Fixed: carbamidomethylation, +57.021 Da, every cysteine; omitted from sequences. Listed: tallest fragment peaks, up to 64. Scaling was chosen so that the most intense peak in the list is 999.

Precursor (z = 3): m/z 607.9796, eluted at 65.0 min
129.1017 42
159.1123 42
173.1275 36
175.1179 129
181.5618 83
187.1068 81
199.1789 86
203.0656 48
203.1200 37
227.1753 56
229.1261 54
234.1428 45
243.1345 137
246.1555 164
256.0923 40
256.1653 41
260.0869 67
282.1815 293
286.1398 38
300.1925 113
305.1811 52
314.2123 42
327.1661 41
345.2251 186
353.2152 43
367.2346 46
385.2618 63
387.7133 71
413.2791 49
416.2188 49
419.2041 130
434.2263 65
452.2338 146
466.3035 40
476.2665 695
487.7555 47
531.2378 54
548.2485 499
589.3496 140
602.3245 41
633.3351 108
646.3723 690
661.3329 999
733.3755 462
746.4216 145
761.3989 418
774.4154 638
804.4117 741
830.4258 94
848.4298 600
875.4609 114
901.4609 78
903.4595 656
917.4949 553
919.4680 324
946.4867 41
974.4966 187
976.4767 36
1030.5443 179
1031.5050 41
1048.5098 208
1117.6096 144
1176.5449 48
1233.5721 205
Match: RFDEILEASDGIMVAR
Probability: 99%
Chemical formula: C78H128N22O26S
Calculated mass: 1820.9091 Da
Mass error: +4.3 ppm
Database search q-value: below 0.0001
Source protein: Pyruvate kinase PKM (PKM, P14618)
Position in protein: 279-294
Taxon: Homo sapiens
Observed mass: 1820.917 Da
Assignments:
129.1017 42 = none
159.1123 42 = none
173.1275 36 = none
175.1179 129 = y1
181.5618 83 = none
187.1068 81 = none
199.1789 86 = internal IL-CO
203.0656 48 = internal SD
203.1200 37 = none
227.1753 56 = internal IL
229.1261 54 = none
234.1428 45 = none
243.1345 137 = internal EI
246.1555 164 = y2
256.0923 40 = none
256.1653 41 = none
260.0869 67 = internal SDG
282.1815 293 = none
286.1398 38 = internal DGI
300.1925 113 = none
305.1811 52 = none
314.2123 42 = none
327.1661 41 = none
345.2251 186 = y3
353.2152 43 = none
367.2346 46 = none
385.2618 63 = none
387.7133 71 = b6^2+
413.2791 49 = none
416.2188 49 = none
419.2041 130 = b3
434.2263 65 = none
452.2338 146 = b7^2+
466.3035 40 = none
476.2665 695 = y4
487.7555 47 = b8^2+
531.2378 54 = none
548.2485 499 = b4
589.3496 140 = y5
602.3245 41 = none
633.3351 108 = a5
646.3723 690 = y6
661.3329 999 = b5
733.3755 462 = none
746.4216 145 = a6
761.3989 418 = y7
774.4154 638 = b6
804.4117 741 = none
830.4258 94 = y8-H2O
848.4298 600 = y8
875.4609 114 = a7
901.4609 78 = y9-H2O
903.4595 656 = b7
917.4949 553 = none
919.4680 324 = y9
946.4867 41 = none
974.4966 187 = b8
976.4767 36 = none
1030.5443 179 = none
1031.5050 41 = none
1048.5098 208 = y10
1117.6096 144 = none
1176.5449 48 = b10
1233.5721 205 = b11
Probable co-eluting peptide: VSILAAIDEASK (2+, m/z 608.84): b2 at 187.1068 | b3 at 300.1925 | y3 at 305.1811 | b4 at 413.2791 | y4 at 434.2263 | y7 at 733.3755 | y8 at 804.4117 | y9 at 917.4949 | y11 at 1117.6096

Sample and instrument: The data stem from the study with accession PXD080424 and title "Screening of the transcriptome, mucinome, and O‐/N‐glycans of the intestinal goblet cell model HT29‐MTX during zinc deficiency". The origin of the sample is Homo sapiens. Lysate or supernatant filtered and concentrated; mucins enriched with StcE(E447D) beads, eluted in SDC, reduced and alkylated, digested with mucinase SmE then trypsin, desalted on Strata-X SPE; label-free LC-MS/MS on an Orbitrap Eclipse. Digested with trypsin. The instrument was Orbitrap Eclipse, and the fragmentation method was HCD.